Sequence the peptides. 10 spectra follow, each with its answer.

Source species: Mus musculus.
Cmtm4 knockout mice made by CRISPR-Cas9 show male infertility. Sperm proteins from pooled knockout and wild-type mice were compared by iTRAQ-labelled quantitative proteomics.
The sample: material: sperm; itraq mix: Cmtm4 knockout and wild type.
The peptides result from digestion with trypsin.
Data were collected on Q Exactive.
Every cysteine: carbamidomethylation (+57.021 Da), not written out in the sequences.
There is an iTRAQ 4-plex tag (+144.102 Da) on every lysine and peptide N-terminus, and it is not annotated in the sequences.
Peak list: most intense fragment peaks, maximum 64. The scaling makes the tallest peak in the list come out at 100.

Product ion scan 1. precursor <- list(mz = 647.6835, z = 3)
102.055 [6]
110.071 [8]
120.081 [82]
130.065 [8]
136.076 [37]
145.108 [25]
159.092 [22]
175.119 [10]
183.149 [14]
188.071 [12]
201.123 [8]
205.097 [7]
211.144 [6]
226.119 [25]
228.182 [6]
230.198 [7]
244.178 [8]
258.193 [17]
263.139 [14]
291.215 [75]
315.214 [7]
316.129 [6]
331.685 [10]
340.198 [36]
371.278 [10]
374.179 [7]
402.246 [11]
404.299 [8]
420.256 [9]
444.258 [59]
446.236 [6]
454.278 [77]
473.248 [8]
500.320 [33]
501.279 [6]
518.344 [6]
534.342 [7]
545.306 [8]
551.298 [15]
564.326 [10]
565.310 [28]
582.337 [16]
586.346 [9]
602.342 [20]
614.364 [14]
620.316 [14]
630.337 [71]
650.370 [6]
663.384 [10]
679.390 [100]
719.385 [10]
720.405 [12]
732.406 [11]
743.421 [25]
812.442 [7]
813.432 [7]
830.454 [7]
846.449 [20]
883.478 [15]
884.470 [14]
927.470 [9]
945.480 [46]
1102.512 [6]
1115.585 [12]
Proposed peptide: VAEWISDLGFPQYK
ID confidence: firm, 99%
Fragment ions:
102.055: imm(E)
120.081: imm(F)
136.076: imm(Y)
145.108: tag ion
159.092: imm(W)
201.123: int IS
205.097: int GF
226.119: int PQ
244.178: b1
291.215: y1
315.214: b2
316.129: int EW
331.685: y4-NH3++
340.198: y4++
444.258: b3
454.278: y2
564.326: y3-H2O
565.310: y3-NH3
582.337: y3
602.342: a4
630.337: b4
679.390: y4
743.421: b5
812.442: b6-H2O
830.454: b6
883.478: y6
927.470: b7-H2O
945.480: b7
1115.585: b9

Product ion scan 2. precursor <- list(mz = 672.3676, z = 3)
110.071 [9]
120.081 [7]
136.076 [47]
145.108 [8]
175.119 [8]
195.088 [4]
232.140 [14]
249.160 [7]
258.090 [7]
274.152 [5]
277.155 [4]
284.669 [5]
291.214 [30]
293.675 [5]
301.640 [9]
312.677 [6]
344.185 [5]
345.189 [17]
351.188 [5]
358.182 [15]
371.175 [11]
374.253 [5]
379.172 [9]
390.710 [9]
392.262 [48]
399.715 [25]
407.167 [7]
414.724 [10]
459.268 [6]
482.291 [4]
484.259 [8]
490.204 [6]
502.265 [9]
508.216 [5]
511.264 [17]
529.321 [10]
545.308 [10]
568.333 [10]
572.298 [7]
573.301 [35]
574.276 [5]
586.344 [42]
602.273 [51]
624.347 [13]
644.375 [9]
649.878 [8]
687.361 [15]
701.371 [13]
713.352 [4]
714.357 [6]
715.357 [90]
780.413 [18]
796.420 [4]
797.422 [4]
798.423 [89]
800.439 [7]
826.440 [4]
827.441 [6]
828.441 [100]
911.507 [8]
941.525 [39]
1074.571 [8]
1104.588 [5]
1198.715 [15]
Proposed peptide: EAPCILIYIPDGHTK
ID confidence: firm, 99%
Fragment ions:
110.071: imm(H)
136.076: imm(Y)
145.108: tag ion
195.088: int GH
249.160: int IY-CO
258.090: int PC
274.152: b1
277.155: int IY
284.669: y4-H2O++
291.214: y1
293.675: y4++
345.189: b2
351.188: y5++
371.175: int PCI
374.253: y2-H2O
390.710: y6-H2O++
392.262: y2
399.715: y6++
407.167: int PDGH
484.259: int PCIL
508.216: int PDGHT
529.321: y3
568.333: y4-H2O
574.276: a4
586.344: y4
602.273: b4
687.361: a5
701.371: y5
715.357: b5
780.413: y6-H2O
798.423: y6
827.441: y13-NH3++
828.441: b6
911.507: y7
941.525: b7
1074.571: y8
1104.588: b8

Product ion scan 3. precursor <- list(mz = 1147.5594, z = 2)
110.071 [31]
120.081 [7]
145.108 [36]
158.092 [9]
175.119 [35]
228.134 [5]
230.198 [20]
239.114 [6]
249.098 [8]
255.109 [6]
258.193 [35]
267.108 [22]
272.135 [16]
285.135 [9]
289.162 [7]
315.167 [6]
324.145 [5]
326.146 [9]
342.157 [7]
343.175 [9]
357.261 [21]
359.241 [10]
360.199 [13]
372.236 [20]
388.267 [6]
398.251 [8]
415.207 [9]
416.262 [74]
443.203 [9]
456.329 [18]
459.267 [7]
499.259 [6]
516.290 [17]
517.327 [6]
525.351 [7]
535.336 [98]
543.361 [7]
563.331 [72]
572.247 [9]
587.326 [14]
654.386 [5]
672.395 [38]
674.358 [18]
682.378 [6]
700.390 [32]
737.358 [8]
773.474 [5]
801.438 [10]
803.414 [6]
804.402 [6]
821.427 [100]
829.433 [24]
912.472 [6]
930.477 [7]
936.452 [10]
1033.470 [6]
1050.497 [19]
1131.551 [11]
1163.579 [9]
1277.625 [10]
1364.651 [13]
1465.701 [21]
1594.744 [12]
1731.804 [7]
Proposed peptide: LTGFHETSNINDFSAGVANR
ID confidence: good, 90%
Fragment ions:
110.071: imm(H)
120.081: imm(F)
145.108: tag ion
158.092: y1-NH3
175.119: y1
228.134: int NI
230.198: a1
239.114: int HE-CO
249.098: int HE-H2O
258.193: b1
267.108: int HE
272.135: y2-NH3
285.135: int FH
289.162: y2
315.167: int SNI
342.157: int GFH
343.175: y3-NH3
359.241: b2
360.199: y3
388.267: a3
398.251: b3-H2O
416.262: b3
443.203: int TGFH
459.267: y4
499.259: y5-NH3
516.290: y5
535.336: a4
563.331: b4
587.326: y6
672.395: a5
674.358: y7
682.378: b5-H2O
700.390: b5
737.358: b12++
801.438: a6
803.414: y8-H2O
804.402: y8-NH3
821.427: y8
829.433: b6
912.472: b7-H2O
930.477: b7
936.452: y9
1033.470: y10-NH3
1050.497: y10
1131.551: b9
1163.579: y11
1277.625: y12
1364.651: y13
1465.701: y14
1594.744: y15
1731.804: y16

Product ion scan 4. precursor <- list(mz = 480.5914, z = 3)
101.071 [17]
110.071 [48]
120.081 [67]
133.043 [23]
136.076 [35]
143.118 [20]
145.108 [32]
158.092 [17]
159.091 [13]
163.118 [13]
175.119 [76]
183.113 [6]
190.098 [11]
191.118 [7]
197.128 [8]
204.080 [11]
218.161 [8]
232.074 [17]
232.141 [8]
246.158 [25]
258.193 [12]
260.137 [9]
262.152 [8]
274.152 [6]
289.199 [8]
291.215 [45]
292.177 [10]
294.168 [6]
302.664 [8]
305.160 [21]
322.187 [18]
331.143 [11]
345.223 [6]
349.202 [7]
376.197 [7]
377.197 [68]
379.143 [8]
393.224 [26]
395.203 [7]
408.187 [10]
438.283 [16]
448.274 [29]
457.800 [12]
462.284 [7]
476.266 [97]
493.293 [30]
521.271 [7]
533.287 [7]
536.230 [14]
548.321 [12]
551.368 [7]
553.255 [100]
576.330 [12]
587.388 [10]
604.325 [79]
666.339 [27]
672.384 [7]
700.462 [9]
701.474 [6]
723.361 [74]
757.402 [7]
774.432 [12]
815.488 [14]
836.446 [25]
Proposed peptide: TMVQLGICAFR
ID confidence: firm, 99%
Fragment ions:
101.071: imm(Q)
120.081: imm(F)
133.043: imm(C(cam))
145.108: tag ion
158.092: y1-NH3
175.119: y1
204.080: int CA-CO
218.161: a1
232.074: int CA
246.158: b1
305.160: y2-NH3
322.187: y2
331.143: int GIC
349.202: a2
376.197: y3-NH3
377.197: b2
379.143: int CAF
393.224: y3
448.274: a3
476.266: b3
536.230: y4-NH3
553.255: y4
576.330: a4
604.325: b4
666.339: y5
723.361: y6
757.402: b6-NH3
774.432: b6
836.446: y7

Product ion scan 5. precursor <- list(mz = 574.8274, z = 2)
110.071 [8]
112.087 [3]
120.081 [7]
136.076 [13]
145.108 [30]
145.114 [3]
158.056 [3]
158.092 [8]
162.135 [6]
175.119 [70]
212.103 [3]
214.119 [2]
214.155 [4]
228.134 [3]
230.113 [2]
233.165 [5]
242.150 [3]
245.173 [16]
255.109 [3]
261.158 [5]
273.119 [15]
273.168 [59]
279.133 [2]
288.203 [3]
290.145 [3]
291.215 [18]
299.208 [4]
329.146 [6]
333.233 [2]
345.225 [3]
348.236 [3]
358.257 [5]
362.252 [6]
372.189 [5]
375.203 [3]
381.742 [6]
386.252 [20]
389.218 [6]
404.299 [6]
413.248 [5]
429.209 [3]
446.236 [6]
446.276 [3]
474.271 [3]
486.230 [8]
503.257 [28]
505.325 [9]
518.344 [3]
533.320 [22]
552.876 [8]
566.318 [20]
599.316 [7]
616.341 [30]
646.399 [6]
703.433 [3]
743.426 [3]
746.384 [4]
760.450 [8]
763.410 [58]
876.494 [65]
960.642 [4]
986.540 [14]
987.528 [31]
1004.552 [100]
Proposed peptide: QIFLGGVDR
ID confidence: firm, 99%
Fragment ions:
112.087: imm(R-NH3)
120.081: imm(F)
145.108: tag ion
158.092: y1-NH3
175.119: y1
214.119: int GGV
228.134: int LGG
233.165: int IF-CO
245.173: a1
261.158: int IF
273.119: y2-NH3
273.168: b1
290.145: y2
329.146: int GGVD
358.257: a2
372.189: y3-NH3
375.203: int FLGG
386.252: b2
389.218: y3
429.209: y4-NH3
446.236: y4
486.230: y5-NH3
503.257: y5
505.325: a3
533.320: b3
566.318: parent-NH3++
599.316: y6-NH3
616.341: y6
646.399: b4
703.433: b5
743.426: b6-NH3
746.384: y7-NH3
760.450: b6
763.410: y7
876.494: y8

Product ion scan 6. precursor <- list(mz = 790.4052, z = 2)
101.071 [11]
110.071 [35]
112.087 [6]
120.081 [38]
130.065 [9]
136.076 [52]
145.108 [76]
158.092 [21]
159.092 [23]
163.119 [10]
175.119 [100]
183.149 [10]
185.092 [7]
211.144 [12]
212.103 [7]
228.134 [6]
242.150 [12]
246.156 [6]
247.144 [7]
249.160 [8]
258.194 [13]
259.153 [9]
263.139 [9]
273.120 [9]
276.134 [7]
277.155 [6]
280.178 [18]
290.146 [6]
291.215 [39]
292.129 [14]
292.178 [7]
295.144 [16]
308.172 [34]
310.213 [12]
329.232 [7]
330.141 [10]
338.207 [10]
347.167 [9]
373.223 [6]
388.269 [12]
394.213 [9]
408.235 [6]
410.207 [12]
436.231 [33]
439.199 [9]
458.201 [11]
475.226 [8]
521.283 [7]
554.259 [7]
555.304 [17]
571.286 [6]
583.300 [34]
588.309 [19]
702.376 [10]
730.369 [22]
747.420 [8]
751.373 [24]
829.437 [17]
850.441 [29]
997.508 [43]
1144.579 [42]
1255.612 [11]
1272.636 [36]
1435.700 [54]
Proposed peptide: YQFFVYLQGDR
ID confidence: firm, 99%
Fragment ions:
101.071: imm(Q)
112.087: imm(R-NH3)
120.081: imm(F)
136.076: imm(Y)
145.108: tag ion
158.092: y1-NH3
175.119: y1
242.150: int LQ
247.144: int FV
249.160: int YL-CO
263.139: int VY
273.120: y2-NH3
276.134: int QF
277.155: int YL
280.178: a1
290.146: y2
295.144: int FF
308.172: b1
330.141: y3-NH3
347.167: y3
394.213: int FFV
408.235: a2
410.207: int FVY
436.231: b2
458.201: y4-NH3
475.226: y4
555.304: a3
571.286: y5-NH3
583.300: b3
588.309: y5
702.376: a4
730.369: b4
751.373: y6
829.437: b5
850.441: y7
997.508: y8
1144.579: y9
1255.612: y10-NH3
1272.636: y10

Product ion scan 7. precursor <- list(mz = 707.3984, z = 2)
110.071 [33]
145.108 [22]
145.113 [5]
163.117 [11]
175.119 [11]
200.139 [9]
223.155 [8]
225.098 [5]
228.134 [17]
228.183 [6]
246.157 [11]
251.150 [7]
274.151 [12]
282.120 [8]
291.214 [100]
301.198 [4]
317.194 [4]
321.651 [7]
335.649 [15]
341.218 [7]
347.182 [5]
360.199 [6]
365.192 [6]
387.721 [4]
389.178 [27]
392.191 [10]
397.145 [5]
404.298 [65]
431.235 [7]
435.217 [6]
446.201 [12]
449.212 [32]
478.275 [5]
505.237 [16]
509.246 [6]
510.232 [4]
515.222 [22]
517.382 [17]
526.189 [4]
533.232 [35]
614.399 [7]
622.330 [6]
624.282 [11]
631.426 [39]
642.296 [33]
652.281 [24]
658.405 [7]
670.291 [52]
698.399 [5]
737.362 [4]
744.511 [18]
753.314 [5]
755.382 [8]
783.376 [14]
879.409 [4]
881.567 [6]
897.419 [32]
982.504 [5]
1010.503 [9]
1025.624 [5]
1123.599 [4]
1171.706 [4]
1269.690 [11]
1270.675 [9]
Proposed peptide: EDGSHINIIK
ID confidence: firm, 99%
Fragment ions:
110.071: imm(H)
145.108: tag ion
200.139: int IN-CO
223.155: int HI-CO
225.098: int SH
228.134: int IN
246.157: a1
251.150: int HI
274.151: b1
282.120: int GSH
291.214: y1
335.649: b5++
341.218: int INI
365.192: int HIN
389.178: b2
392.191: b6++
397.145: int DGSH
404.298: y2
446.201: b3
449.212: b7++
478.275: int HINI
505.237: a4
515.222: b4-H2O
517.382: y3
533.232: b4
614.399: y4-NH3
631.426: y4
642.296: a5
652.281: b5-H2O
670.291: b5
698.399: parent-H2O++
744.511: y5
755.382: a6
783.376: b6
879.409: b7-H2O
881.567: y6
897.419: b7
982.504: a8
1010.503: b8
1025.624: y8

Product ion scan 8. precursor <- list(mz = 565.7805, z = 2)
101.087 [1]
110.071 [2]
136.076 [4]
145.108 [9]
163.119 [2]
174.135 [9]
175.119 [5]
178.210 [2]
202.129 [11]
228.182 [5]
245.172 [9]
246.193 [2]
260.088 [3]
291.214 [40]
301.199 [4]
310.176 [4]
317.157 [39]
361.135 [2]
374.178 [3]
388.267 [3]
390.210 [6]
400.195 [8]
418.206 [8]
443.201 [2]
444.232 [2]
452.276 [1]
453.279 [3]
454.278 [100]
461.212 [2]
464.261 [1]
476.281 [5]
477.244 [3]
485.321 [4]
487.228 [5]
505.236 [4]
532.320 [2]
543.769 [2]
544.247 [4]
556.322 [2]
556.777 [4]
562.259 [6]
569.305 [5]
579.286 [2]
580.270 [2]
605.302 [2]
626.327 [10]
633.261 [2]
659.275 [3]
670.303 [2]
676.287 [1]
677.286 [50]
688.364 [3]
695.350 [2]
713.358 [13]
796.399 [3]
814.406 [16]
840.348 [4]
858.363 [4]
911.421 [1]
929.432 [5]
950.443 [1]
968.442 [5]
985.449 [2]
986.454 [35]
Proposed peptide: GDTSGDYK
ID confidence: firm, 99%
Fragment ions:
136.076: imm(Y)
145.108: tag ion
174.135: a1
202.129: b1
260.088: int SGD
291.214: y1
317.157: b2
361.135: int DTSG
390.210: a3
400.195: b3-H2O
418.206: b3
454.278: y2
477.244: a4
487.228: b4-H2O
505.236: b4
544.247: b5-H2O
556.777: parent-H2O++
562.259: b5
569.305: y3
626.327: y4
659.275: b6-H2O
677.286: b6
695.350: y5-H2O
713.358: y5
796.399: y6-H2O
814.406: y6
840.348: b7
911.421: y7-H2O
929.432: y7

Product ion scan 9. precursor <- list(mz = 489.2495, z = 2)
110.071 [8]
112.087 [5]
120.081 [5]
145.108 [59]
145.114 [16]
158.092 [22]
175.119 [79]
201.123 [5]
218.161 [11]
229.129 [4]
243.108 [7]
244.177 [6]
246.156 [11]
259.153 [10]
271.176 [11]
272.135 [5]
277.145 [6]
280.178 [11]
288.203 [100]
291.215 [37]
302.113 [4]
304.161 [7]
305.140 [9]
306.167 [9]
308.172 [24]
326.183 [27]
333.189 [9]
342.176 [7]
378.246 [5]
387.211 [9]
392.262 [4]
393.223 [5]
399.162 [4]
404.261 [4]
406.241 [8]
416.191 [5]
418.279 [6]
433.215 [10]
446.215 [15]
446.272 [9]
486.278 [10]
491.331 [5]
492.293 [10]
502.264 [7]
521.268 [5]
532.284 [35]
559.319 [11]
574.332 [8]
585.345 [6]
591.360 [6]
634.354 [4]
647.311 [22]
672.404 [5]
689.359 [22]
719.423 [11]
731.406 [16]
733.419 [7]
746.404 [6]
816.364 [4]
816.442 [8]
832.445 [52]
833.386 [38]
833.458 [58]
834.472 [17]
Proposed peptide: WDVSGNR
ID confidence: firm, 99%
Fragment ions:
112.087: imm(R-NH3)
145.108: tag ion
158.092: y1-NH3
175.119: y1
272.135: y2-NH3
416.191: y4-NH3
433.215: y4
446.215: b2
532.284: y5
647.311: y6

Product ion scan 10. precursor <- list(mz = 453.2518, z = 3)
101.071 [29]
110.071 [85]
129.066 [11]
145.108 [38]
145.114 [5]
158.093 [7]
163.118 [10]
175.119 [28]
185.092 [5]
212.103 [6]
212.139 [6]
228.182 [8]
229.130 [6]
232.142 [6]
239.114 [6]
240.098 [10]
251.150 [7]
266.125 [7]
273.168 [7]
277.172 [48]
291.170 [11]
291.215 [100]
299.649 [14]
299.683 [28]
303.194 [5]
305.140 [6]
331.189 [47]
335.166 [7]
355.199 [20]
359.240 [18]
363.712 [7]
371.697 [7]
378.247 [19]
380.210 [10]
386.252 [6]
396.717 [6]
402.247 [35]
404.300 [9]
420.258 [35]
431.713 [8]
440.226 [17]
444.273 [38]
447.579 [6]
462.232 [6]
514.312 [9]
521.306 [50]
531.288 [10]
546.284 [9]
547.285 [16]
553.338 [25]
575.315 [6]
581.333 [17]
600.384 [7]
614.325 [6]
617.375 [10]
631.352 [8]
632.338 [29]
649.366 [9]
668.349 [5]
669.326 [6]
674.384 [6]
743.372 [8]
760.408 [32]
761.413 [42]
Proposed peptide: WLHQQTEK
ID confidence: firm, 99%
Fragment ions:
101.071: imm(Q)
110.071: imm(H)
145.108: tag ion
251.150: int LH
266.125: int HQ
291.170: b3++
291.215: y1
303.194: a1
331.189: b1
355.199: b4++
380.210: y5-H2O++
402.247: y2-H2O
420.258: y2
444.273: b2
447.579: parent-NH3+++
521.306: y3
553.338: a3
581.333: b3
631.352: y4-H2O
632.338: y4-NH3
649.366: y4